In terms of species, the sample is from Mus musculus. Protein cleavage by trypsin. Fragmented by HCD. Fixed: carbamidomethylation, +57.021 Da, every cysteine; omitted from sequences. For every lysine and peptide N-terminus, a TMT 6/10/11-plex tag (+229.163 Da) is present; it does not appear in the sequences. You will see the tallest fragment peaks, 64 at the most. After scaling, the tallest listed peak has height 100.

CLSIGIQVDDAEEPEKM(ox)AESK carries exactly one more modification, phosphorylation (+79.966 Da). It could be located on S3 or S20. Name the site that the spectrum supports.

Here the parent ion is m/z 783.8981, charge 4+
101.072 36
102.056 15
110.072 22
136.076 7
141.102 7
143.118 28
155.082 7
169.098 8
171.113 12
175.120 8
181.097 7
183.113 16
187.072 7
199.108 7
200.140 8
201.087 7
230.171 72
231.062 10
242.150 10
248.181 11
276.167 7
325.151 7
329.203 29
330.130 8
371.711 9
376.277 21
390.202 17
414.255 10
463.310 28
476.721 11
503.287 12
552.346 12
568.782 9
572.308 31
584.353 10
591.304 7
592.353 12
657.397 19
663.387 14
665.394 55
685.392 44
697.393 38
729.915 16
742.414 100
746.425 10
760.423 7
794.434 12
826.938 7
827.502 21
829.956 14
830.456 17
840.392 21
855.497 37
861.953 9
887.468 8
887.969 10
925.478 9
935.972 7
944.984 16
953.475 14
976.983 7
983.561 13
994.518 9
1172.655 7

Judged by y2 at 463.310, y8++ at 697.393 and b5 at 840.392, the fit is to S3 and not to S20. The site turns out to be S3: CLS(ph)IGIQVDDAEEPEKM(ox)AESK.

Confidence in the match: 99%
Peak annotations:
* 101.072 = imm. Q
* 102.056 = imm. E
* 230.171 = cleaved tag
* 330.130 = int. VDD
* 376.277 = y1
* 390.202 = b1
* 463.310 = y2
* 503.287 = b2
* 572.308 = b3-H3PO4
* 592.353 = y3
* 663.387 = y4
* 665.394 = y8-CH4SO++
* 685.392 = b4-H3PO4
* 697.393 = y8++
* 742.414 = b5-H3PO4
* 746.425 = y5-CH4SO
* 829.956 = y11-CH4SO++
* 830.456 = y11-CH4SO++ isotope
* 840.392 = b5
* 855.497 = b6-H3PO4
* 861.953 = y11++
* 925.478 = a6
* 944.984 = y13-CH4SO++
* 953.475 = b6
* 976.983 = y13++
* 983.561 = b7-H3PO4